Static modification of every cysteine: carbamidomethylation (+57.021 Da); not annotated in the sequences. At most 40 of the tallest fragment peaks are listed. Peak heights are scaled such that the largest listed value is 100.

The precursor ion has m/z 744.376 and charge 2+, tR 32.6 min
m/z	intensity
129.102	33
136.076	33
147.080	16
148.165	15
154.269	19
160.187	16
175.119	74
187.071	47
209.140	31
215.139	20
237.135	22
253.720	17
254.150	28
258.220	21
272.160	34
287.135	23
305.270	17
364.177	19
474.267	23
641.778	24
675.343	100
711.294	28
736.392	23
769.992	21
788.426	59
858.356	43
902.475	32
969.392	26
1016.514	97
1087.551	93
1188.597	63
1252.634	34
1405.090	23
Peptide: EGLTANNISNGIER (99%)
Theoretical neutral mass: 1486.7376 Da
Matched intensity: 57%
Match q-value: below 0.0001
Residues the ladder does not order: E1-G2, S9-N10, G11-E13
Explained peaks: 175.12 y1 | 187.07 b2 | 215.14 int(LT) | 272.16 a3 | 287.14 y2-NH3 | 474.27 y4 | 675.34 y6 | 788.43 y7 | 902.48 y8 | 1016.51 y9 | 1087.55 y10 | 1188.60 y11

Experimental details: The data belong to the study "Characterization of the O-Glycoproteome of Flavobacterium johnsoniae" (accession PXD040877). In terms of species, the sample is from Flavobacterium johnsoniae UW101. Sample conditions: strain: UW101; extract: SDS-PAGE gel bands, trypsin digest. The digest was prepared with trypsin. Instrument | Orbitrap Fusion Lumos.